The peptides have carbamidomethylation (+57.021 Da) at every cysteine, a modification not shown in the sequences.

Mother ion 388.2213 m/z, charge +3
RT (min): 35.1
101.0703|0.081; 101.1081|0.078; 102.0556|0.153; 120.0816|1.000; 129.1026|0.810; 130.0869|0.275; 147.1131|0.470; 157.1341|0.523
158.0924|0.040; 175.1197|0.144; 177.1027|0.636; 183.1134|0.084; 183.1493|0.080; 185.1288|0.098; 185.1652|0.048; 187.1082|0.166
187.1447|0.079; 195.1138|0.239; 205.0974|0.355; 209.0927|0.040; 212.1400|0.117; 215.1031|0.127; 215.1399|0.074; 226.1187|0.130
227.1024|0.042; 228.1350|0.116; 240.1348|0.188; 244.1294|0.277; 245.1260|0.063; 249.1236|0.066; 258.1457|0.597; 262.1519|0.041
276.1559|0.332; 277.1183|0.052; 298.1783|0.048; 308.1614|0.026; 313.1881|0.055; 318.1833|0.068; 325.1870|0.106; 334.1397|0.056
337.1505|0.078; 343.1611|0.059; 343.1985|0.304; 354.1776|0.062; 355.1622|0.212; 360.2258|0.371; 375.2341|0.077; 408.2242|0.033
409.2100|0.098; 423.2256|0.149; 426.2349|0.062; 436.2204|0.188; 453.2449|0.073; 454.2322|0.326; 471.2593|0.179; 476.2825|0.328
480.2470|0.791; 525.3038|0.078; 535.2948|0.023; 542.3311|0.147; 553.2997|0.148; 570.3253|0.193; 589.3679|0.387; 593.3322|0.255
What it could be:
1. KDVQVLGFEK: almost certain
Mods: none | Chemical formula: C53H87N13O16 | Explained intensity: 68% | Source protein: Nucleotide sugar dehydrogenase (HMPREF9195_00266, A0AA87NT00) | Residues: 37-46 | Order not fixed by the main ion series: K1-D2
What each peak is:
Imm-Q: 101.0703
a1: 101.1081
Imm-E: 102.0556
Imm-F: 120.0816
y1-H2O: 129.1026
y1-NH3: 130.0869
y1: 147.1131
int(GF-CO): 177.1027
int(DV-CO): 187.1082
int(GF): 205.0974
int(DV): 215.1031
b2-H2O: 226.1187
b2-NH3: 227.1024
int(VQ): 228.1350
b2: 244.1294
int(FE-CO): 249.1236
y2-H2O: 258.1457
y2: 276.1559
int(FE): 277.1183
int(LGF): 318.1833
b3-H2O: 325.1870
int(GFE): 334.1397
int(DVQ): 343.1611
b3: 343.1985
y3: 423.2256
b4-H2O: 453.2449
b4-NH3: 454.2322
b4: 471.2593
y4: 480.2470
a5: 542.3311
b5-NH3: 553.2997
b5: 570.3253
y5: 593.3322

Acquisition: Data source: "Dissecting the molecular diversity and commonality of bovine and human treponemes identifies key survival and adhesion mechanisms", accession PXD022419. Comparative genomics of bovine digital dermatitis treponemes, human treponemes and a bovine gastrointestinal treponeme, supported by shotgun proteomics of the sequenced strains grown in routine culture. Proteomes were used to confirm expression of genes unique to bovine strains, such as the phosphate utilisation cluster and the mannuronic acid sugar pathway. Experimental condition: material: cell pellet. enzyme=trypsin. The instrument was Q Exactive.